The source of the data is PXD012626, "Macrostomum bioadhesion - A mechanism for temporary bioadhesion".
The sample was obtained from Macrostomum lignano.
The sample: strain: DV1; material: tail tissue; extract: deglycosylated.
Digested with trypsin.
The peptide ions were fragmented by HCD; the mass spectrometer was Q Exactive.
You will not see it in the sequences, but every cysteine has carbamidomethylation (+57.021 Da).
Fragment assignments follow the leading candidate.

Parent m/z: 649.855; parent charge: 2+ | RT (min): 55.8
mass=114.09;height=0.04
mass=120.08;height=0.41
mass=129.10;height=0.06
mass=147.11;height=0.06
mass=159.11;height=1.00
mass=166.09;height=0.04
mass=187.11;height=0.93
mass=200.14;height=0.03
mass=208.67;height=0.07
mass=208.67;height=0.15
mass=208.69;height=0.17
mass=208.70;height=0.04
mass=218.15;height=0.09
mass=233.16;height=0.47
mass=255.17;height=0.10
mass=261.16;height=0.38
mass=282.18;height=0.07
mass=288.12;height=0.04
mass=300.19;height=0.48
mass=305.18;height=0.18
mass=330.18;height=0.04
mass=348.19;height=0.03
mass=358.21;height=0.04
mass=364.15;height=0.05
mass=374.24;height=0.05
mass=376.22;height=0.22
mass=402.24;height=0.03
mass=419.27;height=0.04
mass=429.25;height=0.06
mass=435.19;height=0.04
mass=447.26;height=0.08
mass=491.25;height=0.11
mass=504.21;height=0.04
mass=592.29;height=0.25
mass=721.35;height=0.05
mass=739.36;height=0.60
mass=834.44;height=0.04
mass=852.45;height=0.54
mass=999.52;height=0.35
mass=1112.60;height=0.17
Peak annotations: [(147.11, "y1"), (218.15, "y2"), (305.18, "y3"), (376.22, "y4"), (491.25, "y5"), (592.29, "y6"), (739.36, "y7"), (852.45, "y8"), (999.52, "y9"), (1112.60, "y10"), (187.11, "b2"), (300.19, "b3"), (447.26, "b4"), (129.10, "y1-H2O"), (200.14, "y2-H2O"), (358.21, "y4-H2O"), (721.35, "y7-H2O"), (834.44, "y8-H2O"), (282.18, "b3-H2O"), (429.25, "b4-H2O"), (159.11, "a2"), (419.27, "a4"), (233.16, "internal LF-CO"), (261.16, "internal LF"), (288.12, "internal TDA"), (364.15, "internal FTD"), (374.24, "internal LFL"), (435.19, "internal FTDA"), (120.08, "imm. F")]
Candidate: SVLFLFTDASAK [99%]
Modified residues: none
Formula: C61H95N13O18
Calculated mass: 1297.6918 Da
Bonds covered: 10 of 11
Measured neutral mass: 1297.695 Da
Residues the ladder does not order: S1-V2